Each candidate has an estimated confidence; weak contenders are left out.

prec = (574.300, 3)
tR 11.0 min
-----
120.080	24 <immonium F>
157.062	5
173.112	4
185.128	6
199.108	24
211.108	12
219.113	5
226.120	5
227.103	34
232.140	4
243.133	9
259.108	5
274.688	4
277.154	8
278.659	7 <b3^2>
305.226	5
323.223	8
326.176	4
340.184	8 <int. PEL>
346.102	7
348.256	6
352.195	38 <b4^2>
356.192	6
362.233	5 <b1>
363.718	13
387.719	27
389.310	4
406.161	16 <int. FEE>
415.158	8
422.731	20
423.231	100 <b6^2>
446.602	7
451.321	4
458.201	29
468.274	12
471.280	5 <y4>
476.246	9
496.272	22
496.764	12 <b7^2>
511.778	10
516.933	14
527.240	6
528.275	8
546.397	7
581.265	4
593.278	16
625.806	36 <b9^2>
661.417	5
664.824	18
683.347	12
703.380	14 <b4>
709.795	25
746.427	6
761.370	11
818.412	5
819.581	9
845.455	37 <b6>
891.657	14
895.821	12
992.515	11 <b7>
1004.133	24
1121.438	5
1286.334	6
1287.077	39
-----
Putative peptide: (tmtpro)-GGHFAAFEEPELL
Confidence: secure, 98%
Could also be: nothing close
Elemental formula: C74[13C]7H118N16[15N]2O23
Matched intensity: 35%
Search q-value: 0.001
Source protein: Epoxide hydrolase 1 (EPHX1, P07099)
Species: Homo sapiens
Neutral mass: 1719.878 Da
Peptide ends: one end was not made by the enzyme

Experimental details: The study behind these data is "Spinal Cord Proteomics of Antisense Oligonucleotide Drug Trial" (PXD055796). Organism: Homo sapiens. Conditions of this sample: run type: fraction series; material: spinal cord tissue; extract: high-pH reversed-phase peptide fraction; fraction: 56. Digestion protease: trypsin. How were the spectra acquired? On Orbitrap Astral, using HCD.